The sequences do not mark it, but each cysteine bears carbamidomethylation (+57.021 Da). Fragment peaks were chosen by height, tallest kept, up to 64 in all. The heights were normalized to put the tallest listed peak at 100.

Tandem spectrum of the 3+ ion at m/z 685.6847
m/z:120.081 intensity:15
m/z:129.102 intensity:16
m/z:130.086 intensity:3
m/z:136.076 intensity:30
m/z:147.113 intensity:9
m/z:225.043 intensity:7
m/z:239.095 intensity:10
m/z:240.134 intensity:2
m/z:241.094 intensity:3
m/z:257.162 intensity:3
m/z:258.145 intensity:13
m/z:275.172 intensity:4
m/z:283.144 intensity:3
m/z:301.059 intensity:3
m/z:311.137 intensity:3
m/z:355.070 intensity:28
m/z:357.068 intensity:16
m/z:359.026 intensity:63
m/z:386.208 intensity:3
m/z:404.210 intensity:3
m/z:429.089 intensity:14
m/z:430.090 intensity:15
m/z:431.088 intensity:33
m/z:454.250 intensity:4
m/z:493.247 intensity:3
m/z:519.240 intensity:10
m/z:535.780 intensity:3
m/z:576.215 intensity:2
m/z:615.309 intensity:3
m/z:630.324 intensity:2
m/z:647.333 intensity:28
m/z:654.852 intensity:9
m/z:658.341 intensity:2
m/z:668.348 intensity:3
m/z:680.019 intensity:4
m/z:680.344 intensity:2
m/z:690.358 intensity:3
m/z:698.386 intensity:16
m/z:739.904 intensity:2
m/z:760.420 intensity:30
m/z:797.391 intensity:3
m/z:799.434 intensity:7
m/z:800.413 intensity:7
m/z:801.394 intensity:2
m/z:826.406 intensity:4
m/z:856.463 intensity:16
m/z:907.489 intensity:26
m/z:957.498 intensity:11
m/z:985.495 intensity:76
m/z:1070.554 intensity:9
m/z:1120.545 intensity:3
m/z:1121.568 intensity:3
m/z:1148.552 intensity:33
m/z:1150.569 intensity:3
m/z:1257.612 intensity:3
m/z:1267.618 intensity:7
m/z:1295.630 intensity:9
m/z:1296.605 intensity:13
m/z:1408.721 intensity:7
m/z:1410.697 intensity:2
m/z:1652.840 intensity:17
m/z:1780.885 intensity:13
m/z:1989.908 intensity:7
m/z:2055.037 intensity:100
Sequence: IDRELATGEYFLKDEQK, near certain, 99%
Elemental formula: C91H143N23O31; Calculated mass: 2054.0320 Da; Precursor mass error: +0.1 ppm; Share of listed intensity explained: 66%; Bonds covered: 11 of 16; Observed mass: 2054.032 Da
What each peak is:
mz,ion
120.081,imm(F)
129.102,y_1-18
130.086,y_1-17
136.076,imm(Y)
147.113,y_1
257.162,y_2-18
258.145,y_2-17
275.172,y_2
283.144,int(YF-28)
311.137,int(YF)
386.208,y_3-18
404.210,y_3
454.250,y_7^2
493.247,b_9^2
519.240,y_4
535.780,y_8^2
647.333,y_5
680.019,prec-17^3
698.386,b_6
760.420,y_6
799.434,b_7
826.406,b_14^2
856.463,b_8
907.489,y_7
957.498,a_9
985.495,b_9
1070.554,y_8
1148.552,b_10
1295.630,b_11
1408.721,b_12
1410.697,y_12-18
1652.840,y_14-18
1780.885,b_15
2055.037,prec

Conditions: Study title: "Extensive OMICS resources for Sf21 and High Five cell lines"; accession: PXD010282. The study's record names Spodoptera frugiperda and Trichoplusia ni. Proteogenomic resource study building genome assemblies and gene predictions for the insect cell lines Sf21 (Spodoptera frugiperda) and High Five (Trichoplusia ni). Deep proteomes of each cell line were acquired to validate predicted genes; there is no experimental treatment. Sample conditions: strain: High Five; material: cells; extract: tryptic peptides, high pH reversed-phase prefractionated; method: MaxQuant Andromeda peak list, HCD FTMS. The proteins had been digested by trypsin. Where isotope peaks gave a fragment's charge, it was converted to its singly charged m/z.